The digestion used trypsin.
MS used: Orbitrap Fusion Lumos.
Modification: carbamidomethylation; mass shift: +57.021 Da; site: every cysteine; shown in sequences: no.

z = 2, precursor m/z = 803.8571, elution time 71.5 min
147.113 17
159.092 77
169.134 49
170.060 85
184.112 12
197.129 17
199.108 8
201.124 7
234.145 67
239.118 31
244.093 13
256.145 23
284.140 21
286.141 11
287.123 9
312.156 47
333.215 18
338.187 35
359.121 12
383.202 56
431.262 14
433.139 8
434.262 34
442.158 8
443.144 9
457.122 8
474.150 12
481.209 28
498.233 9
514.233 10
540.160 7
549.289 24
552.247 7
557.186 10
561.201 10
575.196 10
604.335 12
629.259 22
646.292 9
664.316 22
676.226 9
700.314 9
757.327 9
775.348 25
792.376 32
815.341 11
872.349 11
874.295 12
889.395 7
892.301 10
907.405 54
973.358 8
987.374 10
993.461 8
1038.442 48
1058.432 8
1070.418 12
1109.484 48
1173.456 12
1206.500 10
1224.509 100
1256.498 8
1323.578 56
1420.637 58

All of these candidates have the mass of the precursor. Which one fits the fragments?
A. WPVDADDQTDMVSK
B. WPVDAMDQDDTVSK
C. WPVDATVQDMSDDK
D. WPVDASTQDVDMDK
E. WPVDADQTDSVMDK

Selected: B, WPVDAMDQDDTVSK.

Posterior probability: 99%
Peak annotations:
mz,ion
1224.51,y11
159.09,imm(W)
234.15,y2
1420.64,y13
1323.58,y12
907.41,y8
169.13,int. PV-CO
1109.48,y10
1038.44,y9
312.16,int. PVD
434.26,y4
792.38,y7
775.35,y7-NH3
549.29,y5
256.15,a2
629.26,int. PVDAMD
664.32,y6
284.14,b2
333.22,y3
197.13,int. PV
147.11,y1
244.09,int. DQ
359.12,int. DQD
1173.46,b10
474.15,int. DQDD
286.14,int. VDA
815.34,b7
514.23,int. PVDAM
1206.50,y11-H2O
498.23,b4
700.31,b6
433.14,int. DAMD
1256.50,b11-H2O
1058.43,b9
889.40,y8-H2O
201.12,int. TV